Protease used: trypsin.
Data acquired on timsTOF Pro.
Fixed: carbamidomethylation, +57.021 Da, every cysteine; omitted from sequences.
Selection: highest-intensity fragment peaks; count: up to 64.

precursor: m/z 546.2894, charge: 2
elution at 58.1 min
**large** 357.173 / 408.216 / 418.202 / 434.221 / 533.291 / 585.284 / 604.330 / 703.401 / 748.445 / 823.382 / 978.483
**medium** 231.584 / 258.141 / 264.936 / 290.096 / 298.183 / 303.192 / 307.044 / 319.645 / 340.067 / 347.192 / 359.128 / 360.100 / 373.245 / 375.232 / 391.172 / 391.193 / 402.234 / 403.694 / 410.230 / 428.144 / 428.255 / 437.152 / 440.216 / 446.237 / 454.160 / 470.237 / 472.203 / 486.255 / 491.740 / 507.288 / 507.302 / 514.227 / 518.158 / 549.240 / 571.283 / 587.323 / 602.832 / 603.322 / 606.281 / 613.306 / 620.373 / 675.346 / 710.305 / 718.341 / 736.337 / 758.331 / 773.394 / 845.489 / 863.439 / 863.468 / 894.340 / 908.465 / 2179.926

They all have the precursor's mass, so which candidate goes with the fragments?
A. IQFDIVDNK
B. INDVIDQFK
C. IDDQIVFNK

C = IDDQIVFNK.

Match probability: 0.99
Peaks accounted for: y3-17 at 391.193, y3 at 408.216, b4 at 472.203, y4 at 507.288, b5 at 585.284, y5 at 620.373, y6 at 748.445, y7 at 863.468, y8 at 978.483